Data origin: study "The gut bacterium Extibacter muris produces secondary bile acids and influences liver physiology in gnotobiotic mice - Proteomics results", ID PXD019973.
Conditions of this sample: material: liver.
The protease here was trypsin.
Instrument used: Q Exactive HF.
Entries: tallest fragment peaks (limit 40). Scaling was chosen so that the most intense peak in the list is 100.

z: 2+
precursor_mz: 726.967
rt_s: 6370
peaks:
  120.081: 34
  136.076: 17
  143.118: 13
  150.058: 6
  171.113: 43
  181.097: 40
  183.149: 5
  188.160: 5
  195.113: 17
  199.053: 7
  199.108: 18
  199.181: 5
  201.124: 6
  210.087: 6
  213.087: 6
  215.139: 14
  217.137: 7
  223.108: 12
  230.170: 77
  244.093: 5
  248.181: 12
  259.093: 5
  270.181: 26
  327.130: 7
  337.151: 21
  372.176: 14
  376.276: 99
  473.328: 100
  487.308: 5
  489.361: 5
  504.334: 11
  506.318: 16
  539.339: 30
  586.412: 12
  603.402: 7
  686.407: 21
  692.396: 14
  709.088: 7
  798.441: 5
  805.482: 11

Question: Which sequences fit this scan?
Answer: {"GIVLLEELLPK[TMT6plex]": "secure, 99%"}

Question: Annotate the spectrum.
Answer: y1 +K[TMT6plex] = 376.276, y2 +P = 473.328, y3 +L = 586.412, b2 +GI = 171.113, b3 +V = 270.181, a2 = 143.118, internal LEE = 372.176, tag ion = 230.170

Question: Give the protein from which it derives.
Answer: Mitochondrial fission 1 protein (Fis1, Q9CQ92), residues 54 to 64.

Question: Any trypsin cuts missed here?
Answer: None.

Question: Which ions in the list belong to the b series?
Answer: b2 and b3.

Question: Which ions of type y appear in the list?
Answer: y1, y2 and y3.